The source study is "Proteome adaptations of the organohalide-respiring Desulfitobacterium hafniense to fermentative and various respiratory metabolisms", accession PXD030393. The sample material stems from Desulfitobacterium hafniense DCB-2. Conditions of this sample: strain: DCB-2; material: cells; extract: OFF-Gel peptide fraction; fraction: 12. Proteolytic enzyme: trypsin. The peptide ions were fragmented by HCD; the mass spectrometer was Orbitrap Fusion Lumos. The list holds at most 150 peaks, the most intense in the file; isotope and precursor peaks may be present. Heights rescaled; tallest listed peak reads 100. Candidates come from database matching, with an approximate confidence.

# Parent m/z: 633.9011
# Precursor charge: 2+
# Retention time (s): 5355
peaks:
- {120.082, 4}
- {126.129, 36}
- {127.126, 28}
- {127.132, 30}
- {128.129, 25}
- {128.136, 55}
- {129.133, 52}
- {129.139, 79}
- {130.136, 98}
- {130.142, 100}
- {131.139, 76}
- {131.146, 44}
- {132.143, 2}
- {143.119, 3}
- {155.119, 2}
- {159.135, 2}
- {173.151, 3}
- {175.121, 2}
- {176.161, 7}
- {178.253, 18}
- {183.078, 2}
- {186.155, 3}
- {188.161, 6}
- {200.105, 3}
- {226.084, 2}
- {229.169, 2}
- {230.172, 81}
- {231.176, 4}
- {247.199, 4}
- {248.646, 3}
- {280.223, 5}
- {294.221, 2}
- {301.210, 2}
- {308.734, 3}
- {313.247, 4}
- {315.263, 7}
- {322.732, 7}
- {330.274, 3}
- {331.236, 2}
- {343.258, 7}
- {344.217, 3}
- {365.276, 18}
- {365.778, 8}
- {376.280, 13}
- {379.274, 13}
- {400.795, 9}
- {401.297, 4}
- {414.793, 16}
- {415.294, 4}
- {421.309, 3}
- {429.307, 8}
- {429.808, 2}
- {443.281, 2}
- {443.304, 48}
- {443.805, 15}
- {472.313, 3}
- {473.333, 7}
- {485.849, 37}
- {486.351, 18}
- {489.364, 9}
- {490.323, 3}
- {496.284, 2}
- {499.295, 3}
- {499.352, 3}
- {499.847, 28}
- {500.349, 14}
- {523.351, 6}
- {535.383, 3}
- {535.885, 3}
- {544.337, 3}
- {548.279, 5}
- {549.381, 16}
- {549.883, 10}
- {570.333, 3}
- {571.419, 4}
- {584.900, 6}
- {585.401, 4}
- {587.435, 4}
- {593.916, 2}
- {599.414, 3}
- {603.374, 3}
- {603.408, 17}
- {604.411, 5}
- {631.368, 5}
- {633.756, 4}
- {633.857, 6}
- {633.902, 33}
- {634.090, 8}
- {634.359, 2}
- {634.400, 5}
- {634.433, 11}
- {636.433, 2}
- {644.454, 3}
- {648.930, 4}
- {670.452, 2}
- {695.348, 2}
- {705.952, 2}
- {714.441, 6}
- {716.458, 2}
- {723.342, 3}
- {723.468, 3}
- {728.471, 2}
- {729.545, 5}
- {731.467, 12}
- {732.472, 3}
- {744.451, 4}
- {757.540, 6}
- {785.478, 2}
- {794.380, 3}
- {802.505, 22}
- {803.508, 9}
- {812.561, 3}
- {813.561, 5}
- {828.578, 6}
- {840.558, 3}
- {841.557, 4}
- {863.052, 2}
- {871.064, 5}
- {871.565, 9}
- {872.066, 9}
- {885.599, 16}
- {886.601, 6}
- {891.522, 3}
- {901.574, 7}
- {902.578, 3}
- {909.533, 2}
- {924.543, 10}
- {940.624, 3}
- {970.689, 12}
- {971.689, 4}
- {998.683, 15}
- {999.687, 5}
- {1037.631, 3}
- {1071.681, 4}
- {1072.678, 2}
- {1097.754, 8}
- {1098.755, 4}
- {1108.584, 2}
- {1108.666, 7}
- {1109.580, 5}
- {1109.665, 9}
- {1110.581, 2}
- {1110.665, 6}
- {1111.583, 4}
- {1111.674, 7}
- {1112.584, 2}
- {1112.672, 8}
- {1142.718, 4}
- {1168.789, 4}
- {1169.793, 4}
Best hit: [TMT6plex]-LSNSLFK[TMT6plex] (0.90)
Formula: C53[13C]8H101N11[15N]2O15; Error: +10.0 ppm; Explained intensity: 51%; Bond coverage: 5 of 6; Order taken from the database: S2-N3
Annotation: 130.142 reporter ion, 130.136 reporter ion, 230.172 intact tag, 129.139 reporter ion, 131.139 reporter ion, 128.136 reporter ion, 129.133 reporter ion, 131.146 reporter ion, 126.129 reporter ion, 633.902 precursor(2+), 127.132 reporter ion, 127.126 reporter ion, 128.129 reporter ion, 376.280 y1, 924.543 y6, 343.258 b1, 315.263 a1, 523.351 y2, 634.400 precursor(2+) M+1, 631.368 b4, 744.451 b5, 231.176 intact tag M+1, 120.082 F immonium, 723.468 y4, 891.522 b6, 544.337 b3, 603.374 a4, 716.458 a5, 132.143 reporter ion M+1, 636.433 y3
Likely interfering peptide: [TMT6plex]-K[TMT6plex]GLAGLVAQNK[TMT6plex]L, charge 3, m/z 633.76; its peaks: 489.364 y2, 603.408 y3, 644.454 b2, 731.467 y4, 757.540 b3, 802.505 y5, 828.578 b4, 885.599 b5, 901.574 y6, 998.683 b6, 1071.681 y8, 1097.754 b7, 1142.718 y9, 1168.789 b8